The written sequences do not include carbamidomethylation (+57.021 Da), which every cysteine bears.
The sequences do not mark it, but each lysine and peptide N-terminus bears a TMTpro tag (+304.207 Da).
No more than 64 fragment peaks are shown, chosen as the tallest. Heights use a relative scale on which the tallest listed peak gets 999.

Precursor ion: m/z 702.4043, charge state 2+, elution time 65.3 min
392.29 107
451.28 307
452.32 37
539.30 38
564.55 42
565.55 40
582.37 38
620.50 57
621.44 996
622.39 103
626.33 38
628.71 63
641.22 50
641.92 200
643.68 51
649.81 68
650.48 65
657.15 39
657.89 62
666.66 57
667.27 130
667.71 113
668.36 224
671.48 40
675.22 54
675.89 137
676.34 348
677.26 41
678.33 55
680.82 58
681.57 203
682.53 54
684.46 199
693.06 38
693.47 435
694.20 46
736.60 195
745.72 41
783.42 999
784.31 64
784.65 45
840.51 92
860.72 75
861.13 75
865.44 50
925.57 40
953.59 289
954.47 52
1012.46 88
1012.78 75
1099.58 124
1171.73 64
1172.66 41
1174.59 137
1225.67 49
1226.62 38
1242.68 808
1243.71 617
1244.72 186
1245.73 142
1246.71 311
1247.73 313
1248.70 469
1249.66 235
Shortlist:
1. SFEDGLK | 0.99
Modifications: only the fixed ones; Elemental formula: C51[13C]14H104N10[15N]4O19; Theoretical neutral mass: 1402.7953 Da; Mass error: -0.9 ppm; Matched intensity: 41%; Bond coverage: 6 of 6; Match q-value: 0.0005; Taxon: Streptomyces formicae; Precursor neutral mass: 1402.794 Da
Explained peaks: 451.28 (y1), 564.55 (y2), 621.44 (y3), 736.60 (y4), 865.44 (y5), 1012.46 (y6), 392.29 (b1), 539.30 (b2), 668.36 (b3), 783.42 (b4), 840.51 (b5), 953.59 (b6), 650.48 (b3-H2O), 925.57 (a6), 693.47 (precursor-H2O(2+)), 452.32 (y1 M+1), 622.39 (y3 M+1), 784.31 (b4 M+1), 954.47 (b6 M+1)

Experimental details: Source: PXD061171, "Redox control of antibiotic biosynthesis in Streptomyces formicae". organism=Streptomyces formicae. Peptides were generated by digestion with trypsin. The mass spectrometer used was Orbitrap Eclipse, with CID as the fragmentation method. Fragment masses are of low resolution, good to about 0.5 m/z.